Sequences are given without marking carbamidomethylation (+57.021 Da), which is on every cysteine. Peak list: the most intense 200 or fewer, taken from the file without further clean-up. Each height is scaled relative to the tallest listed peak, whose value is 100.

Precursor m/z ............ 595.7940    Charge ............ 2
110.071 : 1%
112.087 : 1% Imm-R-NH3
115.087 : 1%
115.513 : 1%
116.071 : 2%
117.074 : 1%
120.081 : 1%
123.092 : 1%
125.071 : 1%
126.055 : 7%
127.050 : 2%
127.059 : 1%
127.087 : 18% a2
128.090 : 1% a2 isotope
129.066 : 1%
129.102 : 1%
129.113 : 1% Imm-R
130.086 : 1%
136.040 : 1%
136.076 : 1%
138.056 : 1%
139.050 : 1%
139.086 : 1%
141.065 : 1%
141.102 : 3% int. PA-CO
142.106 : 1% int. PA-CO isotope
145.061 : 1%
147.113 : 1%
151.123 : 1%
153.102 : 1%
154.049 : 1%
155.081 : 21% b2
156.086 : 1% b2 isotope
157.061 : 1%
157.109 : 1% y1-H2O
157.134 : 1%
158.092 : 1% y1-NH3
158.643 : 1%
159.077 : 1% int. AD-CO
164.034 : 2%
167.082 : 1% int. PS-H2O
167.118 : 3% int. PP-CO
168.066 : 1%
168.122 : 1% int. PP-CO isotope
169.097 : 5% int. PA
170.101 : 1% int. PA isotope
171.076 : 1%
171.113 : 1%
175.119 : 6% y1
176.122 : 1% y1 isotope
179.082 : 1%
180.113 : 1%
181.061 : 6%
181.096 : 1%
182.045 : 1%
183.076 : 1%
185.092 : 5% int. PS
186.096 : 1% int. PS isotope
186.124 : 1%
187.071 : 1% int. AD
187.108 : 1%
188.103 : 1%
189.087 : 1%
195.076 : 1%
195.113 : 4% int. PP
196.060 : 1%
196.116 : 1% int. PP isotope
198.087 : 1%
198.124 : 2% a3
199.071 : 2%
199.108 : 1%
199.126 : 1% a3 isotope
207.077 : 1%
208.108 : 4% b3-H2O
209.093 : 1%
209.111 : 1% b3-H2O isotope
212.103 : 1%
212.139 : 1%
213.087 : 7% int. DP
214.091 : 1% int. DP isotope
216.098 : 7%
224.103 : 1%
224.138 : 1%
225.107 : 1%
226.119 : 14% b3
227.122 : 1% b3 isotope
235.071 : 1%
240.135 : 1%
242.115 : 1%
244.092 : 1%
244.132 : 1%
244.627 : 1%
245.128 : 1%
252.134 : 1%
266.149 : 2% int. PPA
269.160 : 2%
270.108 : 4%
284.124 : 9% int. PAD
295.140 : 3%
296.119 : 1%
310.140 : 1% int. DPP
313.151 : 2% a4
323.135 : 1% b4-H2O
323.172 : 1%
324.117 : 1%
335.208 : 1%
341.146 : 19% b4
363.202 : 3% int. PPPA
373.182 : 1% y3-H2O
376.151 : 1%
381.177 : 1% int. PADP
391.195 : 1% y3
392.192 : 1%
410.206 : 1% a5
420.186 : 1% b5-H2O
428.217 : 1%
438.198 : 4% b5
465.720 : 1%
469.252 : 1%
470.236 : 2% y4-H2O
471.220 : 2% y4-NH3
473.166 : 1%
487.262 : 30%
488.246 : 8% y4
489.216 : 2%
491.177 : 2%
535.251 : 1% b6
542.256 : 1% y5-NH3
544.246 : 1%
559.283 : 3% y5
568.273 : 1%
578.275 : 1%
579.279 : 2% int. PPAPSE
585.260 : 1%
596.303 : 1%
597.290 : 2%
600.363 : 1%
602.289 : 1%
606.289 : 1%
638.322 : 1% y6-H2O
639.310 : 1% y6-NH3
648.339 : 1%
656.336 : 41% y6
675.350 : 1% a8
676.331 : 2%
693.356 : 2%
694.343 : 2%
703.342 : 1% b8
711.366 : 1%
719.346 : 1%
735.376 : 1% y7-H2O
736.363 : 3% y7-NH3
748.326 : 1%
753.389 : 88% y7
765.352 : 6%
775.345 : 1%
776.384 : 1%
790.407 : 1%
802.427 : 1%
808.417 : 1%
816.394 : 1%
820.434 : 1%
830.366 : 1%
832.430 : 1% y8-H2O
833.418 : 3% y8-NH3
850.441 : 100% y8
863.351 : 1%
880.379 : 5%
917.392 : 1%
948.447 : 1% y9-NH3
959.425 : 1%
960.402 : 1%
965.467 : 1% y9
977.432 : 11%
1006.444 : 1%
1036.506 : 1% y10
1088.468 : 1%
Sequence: GPADPPPAPSER, 99%
Modified residues: none
Elemental formula: C51H79N15O18
Calculated monoisotopic mass: 1189.5728 Da
Error: +0.6 ppm
Explained intensity: 75%
Cleavages seen: 9 of 11
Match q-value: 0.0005
Neutral mass: 1189.573 Da
Order not shown by the fragments: G1-P2, S10-E11

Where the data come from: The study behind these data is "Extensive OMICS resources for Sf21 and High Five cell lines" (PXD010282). The study covers Spodoptera frugiperda and Trichoplusia ni. Recorded for this sample: strain: Sf21; material: cells; extract: tryptic peptides, high pH reversed-phase prefractionated; method: MaxQuant Andromeda peak list, HCD FTMS. Protease used: trypsin. Fragment m/z values are singly charged equivalents where a charge could be assigned, and as recorded otherwise.